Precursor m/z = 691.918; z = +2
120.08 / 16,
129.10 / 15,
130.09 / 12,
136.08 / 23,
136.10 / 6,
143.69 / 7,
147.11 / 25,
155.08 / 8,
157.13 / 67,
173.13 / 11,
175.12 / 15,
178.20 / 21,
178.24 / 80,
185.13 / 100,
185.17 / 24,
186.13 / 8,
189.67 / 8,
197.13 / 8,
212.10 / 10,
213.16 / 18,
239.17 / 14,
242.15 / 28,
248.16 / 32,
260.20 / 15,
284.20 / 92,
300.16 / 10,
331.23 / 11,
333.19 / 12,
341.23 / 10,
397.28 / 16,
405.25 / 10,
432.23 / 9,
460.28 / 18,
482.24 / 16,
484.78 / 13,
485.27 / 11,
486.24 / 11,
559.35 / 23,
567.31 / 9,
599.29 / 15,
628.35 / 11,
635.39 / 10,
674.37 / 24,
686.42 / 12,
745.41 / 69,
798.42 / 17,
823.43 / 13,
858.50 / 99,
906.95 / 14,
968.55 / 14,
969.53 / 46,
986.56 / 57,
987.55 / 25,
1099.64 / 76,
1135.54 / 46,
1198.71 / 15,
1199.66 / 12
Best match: ALVLQLADVEAIK
Assignment confidence: 99%
Not ruled out: none in contention
Mods: none
Calculated mass: 1381.8181 Da
Share of listed intensity explained: 62%
Bonds covered: 11 of 12
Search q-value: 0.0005
Precursor neutral mass: 1381.821 Da
Identified fragments: y1+ +K = 147.11, y2+ +I = 260.20, y3+ +A = 331.23, y4+ +E = 460.28, y5+ +V = 559.35, y6+ +D = 674.37, y7+ +A = 745.41, y8+ +L = 858.50, y9+ +Q = 986.56, y10+ +L = 1099.64, y11+ +V = 1198.71, b2+ +AL = 185.13, b3+ +V = 284.20, b4+ +L = 397.28, y1-H2O+ = 129.10, y1-NH3+ = 130.09, y9-H2O+ = 968.55, y9-NH3+ = 969.53, y9-H2O++ = 484.78, y9-NH3++ = 485.27, a2+ = 157.13, internal-LV-CO = 185.17, internal-LV = 213.16, internal-LQ = 242.15

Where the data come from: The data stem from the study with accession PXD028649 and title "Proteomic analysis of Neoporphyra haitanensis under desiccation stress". The analysed material came from Pyropia haitanensis. Conditions of this sample: material: thalli; treatment: desiccation to 5% relative water content. The peptides come from proteins digested with trypsin. Spectra were recorded on Orbitrap Fusion Lumos using HCD fragmentation.